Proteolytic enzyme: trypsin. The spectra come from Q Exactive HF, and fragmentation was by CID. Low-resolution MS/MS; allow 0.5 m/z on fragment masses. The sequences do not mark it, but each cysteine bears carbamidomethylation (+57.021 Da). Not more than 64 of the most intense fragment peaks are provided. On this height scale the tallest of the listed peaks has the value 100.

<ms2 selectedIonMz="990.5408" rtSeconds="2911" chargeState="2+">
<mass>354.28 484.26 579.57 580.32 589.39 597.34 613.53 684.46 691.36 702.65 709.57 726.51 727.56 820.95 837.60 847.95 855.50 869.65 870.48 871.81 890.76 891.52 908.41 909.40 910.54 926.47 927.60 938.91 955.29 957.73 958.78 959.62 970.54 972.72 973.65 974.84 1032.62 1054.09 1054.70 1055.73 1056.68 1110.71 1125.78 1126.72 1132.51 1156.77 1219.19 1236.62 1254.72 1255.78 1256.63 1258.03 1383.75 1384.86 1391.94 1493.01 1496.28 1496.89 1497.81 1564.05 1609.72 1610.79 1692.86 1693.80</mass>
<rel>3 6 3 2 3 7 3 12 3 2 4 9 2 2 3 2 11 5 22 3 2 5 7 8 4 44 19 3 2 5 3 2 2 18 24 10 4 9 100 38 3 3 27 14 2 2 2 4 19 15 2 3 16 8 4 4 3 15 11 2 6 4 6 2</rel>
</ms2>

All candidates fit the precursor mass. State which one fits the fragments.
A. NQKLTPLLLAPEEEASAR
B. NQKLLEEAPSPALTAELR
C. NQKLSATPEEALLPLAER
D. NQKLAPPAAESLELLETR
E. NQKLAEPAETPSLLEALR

It is B, NQKLLEEAPSPALTAELR. Matched b and y ions: 6 for A, 21 for B, 5 for C, 7 for D and 7 for E.

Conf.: almost certain
Matched peaks:
y(10)	1054.70
b(8)	926.47
y(10) M+1	1055.73
y(11)	1125.78
y(8)	870.48
y(12)	1254.72
b(8) M+1	927.60
y(13)	1383.75
y(12) M+1	1255.78
y(14)	1496.89
y(11) M+1	1126.72
y(6)-H2O	684.46
b(7)	855.50
y(14) M+1	1497.81
b(6)	726.51
y(13) M+1	1384.86
b(8)-NH3	909.40
b(5)	597.34
b(8)-H2O	908.41
b(4)	484.26
b(16)	1692.86
y(9)	957.73
y(16)^2	869.65
b(8)-NH3 M+1	910.54
y(12)-H2O	1236.62
b(6)-NH3	709.57
b(13)	1391.94
b(14)	1493.01
y(9) M+1	958.78
b(7)-H2O	837.60
y(5)	589.39
b(5)-H2O	579.57
b(10)	1110.71
b(3)-NH3	354.28
b(16) M+1	1693.80
y(6)	702.65
b(6) M+1	727.56
b(15)	1564.05